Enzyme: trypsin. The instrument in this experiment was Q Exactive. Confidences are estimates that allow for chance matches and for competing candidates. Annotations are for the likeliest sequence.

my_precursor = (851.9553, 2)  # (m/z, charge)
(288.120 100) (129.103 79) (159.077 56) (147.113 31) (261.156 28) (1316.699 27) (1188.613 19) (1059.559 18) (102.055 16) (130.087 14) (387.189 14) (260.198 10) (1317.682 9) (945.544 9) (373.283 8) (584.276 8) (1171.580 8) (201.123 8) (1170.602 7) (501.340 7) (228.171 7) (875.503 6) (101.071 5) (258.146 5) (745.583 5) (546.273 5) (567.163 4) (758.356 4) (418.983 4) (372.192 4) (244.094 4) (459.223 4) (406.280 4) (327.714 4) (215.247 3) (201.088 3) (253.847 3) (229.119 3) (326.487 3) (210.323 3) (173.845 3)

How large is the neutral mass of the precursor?
Computed: 1701.896 Da. Method: (m/z − 1.00728) × 2.

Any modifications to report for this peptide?
Modifications to report: none.

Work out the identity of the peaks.
147.113 = y_1, 260.198 = y_2, 373.283 = y_3, 501.340 = y_4, 945.544 = y_9, 1059.559 = y_10, 1188.613 = y_11, 1316.699 = y_12, 159.077 = b_2, 288.120 = b_3, 387.189 = b_4, 758.356 = b_7, 129.103 = y_1-H2O, 130.087 = y_1-NH3, 1170.602 = y_11-H2O, 1171.580 = y_11-NH3, 201.088 = internal-AE, 201.123 = internal-EV-CO, 228.171 = internal-VK, 229.119 = internal-EV, 244.094 = internal-EN, 258.146 = internal-KE, 101.071 = Imm-Q, 102.055 = Imm-E

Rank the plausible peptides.
1) SAEVKENAANSTQLIK	confident

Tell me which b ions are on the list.
b2, b3, b4 and b7.